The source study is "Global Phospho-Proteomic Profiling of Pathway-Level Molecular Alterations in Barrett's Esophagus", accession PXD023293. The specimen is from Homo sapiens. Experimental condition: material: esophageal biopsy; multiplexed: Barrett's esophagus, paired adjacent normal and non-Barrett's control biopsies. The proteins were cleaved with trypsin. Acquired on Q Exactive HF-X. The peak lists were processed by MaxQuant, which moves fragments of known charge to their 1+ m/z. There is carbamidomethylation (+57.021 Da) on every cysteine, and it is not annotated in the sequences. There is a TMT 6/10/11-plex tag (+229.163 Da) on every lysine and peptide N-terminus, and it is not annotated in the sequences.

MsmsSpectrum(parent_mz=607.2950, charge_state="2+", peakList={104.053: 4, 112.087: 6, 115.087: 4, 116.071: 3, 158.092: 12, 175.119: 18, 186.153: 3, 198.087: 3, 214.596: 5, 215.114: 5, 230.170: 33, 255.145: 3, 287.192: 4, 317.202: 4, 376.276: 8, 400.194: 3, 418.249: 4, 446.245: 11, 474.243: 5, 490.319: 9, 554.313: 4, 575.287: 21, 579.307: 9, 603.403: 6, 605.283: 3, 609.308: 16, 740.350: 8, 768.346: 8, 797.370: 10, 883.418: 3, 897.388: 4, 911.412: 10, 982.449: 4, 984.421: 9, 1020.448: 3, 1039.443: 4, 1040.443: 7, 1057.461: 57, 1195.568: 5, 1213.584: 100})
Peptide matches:
- SEYMGNAGR (high, 99%)
Modifications: only the fixed ones; Molecular formula: C47[13C]4H81N14[15N]O17S; Monoisotopic mass: 1212.5760 Da; Share of listed intensity explained: 62%; Observed mass: 1212.575 Da; Peptide ends: one end was not made by the enzyme
Fragment matches: [(175.119, "y1"), (474.243, "y5"), (605.283, "y6"), (768.346, "y7"), (897.388, "y8"), (317.202, "b1"), (446.245, "b2"), (609.308, "b3"), (740.350, "b4"), (797.370, "b5"), (911.412, "b6"), (982.449, "b7"), (158.092, "y1-NH3"), (215.114, "y2-NH3"), (400.194, "y4-NH3"), (418.249, "a2"), (883.418, "a6"), (1213.584, "precursor"), (104.053, "M immonium"), (112.087, "R-NH3 immonium"), (230.170, "intact tag")]